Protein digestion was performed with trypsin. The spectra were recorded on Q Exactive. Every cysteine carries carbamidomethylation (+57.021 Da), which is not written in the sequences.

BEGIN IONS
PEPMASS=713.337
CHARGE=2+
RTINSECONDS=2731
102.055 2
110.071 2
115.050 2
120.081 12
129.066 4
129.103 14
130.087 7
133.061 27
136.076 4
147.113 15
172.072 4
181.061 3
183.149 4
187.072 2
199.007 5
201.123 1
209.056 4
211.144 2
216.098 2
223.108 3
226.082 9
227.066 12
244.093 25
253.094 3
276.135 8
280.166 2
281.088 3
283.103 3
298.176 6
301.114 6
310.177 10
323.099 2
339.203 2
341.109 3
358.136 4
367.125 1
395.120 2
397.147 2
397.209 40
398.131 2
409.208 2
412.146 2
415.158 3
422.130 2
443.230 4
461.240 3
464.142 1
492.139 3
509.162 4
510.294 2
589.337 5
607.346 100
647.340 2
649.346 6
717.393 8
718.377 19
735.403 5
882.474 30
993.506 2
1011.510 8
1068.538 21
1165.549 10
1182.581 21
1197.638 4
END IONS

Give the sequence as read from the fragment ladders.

A neutral mass of 1424.659 Da follows from the precursor at m/z 713.337 with charge 2+.

The y ions, taken from the C-terminus, build up from water plus a proton (19.018):
y1 147.113: +128.095 = K
y2 310.177: +163.064 = Y
y3 397.209: +87.032 = S
y4 510.294: +113.085 = L/I
y5 607.346: +97.052 = P
y6 735.403: +128.057 = Q
y7 882.474: +147.071 = F
y8 1011.510: +129.036 = E
y9 1068.538: +57.028 = G
y10 1182.581: +114.043 = N
From the end of the y ladder to the whole peptide (MH+): 243.09 = perhaps D + Q, or E + N, or G + W (order unknown)

The b ions, taken from the N-terminus, build up from a proton (1.007):
b2 244.093: +243.086 = perhaps D + Q, or E + N, or G + W (order unknown)
b3 358.136: +114.043 = N
b4 415.158: +57.022 = G

Putting the steps together: (243.086 Da)NGEFQPLSYK. This is not a full sequence. L is written for L/I.

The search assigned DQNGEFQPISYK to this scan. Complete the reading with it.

DQ weighs 243.086, for the gap of 243.086.
Peptide mass: 1424.657 Da (calculated).

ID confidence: 0.99
Matched peaks: 147.113 is y1 | 310.177 is y2 | 397.209 is y3 | 510.294 is y4 | 607.346 is y5 | 735.403 is y6 | 882.474 is y7 | 1011.510 is y8 | 1068.538 is y9 | 1182.581 is y10 | 244.093 is b2 | 358.136 is b3 | 415.158 is b4 | 129.103 is y1-H2O | 130.087 is y1-NH3 | 589.337 is y5-H2O | 717.393 is y6-H2O | 718.377 is y6-NH3 | 993.506 is y8-H2O | 1165.549 is y10-NH3 | 226.082 is b2-H2O | 227.066 is b2-NH3 | 341.109 is b3-NH3 | 397.147 is b4-H2O | 398.131 is b4-NH3 | 216.098 is a2 | 172.072 is int. NG | 183.149 is int. PI-CO | 187.072 is int. GE | 201.123 is int. IS | 211.144 is int. PI | 276.135 is int. FQ | 280.166 is int. PIS-H2O | 283.103 is int. NGE-H2O | 298.176 is int. PIS | 301.114 is int. NGE | 339.203 is int. QPI | 461.240 is int. PISY | 102.055 is immonium E | 120.081 is immonium F | 136.076 is immonium Y